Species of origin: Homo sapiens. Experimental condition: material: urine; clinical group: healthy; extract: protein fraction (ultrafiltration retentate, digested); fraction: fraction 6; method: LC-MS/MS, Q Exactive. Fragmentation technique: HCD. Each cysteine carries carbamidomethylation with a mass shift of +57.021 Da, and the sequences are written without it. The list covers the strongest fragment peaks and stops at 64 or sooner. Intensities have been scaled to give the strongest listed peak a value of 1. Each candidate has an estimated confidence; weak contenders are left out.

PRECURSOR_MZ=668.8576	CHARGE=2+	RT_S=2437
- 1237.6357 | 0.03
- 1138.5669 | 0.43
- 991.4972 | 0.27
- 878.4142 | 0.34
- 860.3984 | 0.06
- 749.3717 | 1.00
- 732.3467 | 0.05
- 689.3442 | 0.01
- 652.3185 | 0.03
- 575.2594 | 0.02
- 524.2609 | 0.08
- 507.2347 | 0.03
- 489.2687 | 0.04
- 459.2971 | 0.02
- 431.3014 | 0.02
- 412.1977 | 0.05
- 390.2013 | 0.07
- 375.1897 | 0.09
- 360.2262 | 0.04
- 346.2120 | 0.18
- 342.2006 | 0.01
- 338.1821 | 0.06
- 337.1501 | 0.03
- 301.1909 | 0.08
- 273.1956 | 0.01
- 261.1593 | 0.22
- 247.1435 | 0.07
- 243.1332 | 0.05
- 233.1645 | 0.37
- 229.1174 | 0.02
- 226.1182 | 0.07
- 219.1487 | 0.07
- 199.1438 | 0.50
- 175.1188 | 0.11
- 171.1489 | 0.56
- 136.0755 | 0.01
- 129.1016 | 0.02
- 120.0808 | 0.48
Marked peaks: 749.37 (y5) | 171.15 (a2) | 199.14 (b2) | 120.08 (F immonium) | 1138.57 (y8) | 233.16 (FL-CO internal) | 878.41 (y6) | 991.50 (y7) | 261.16 (FL internal) | 346.21 (b3) | 175.12 (y1) | 375.19 (y5++) | 524.26 (y3) | 219.15 (VF-CO internal) | 247.14 (VF internal) | 226.12 (PQ internal) | 390.20 (FLE internal) | 338.18 (y2) | 860.40 (y6-H2O) | 732.35 (y5-NH3) | 243.13 (LE internal) | 412.20 (PQW internal) | 489.27 (VFLE internal) | 360.23 (VFL internal) | 507.23 (y3-NH3) | 1237.64 (y9) | 652.32 (y4) | 459.30 (b4) | 431.30 (a4) | 575.26 (PQWY internal) | 136.08 (Y immonium)
Suggested sequence: VVFLEPQWYR (confidence 0.99)
PTMs: none
Share of listed intensity explained: 97%
Protein match: Low affinity immunoglobulin gamma Fc region receptor III-A (FCGR3A, P08637)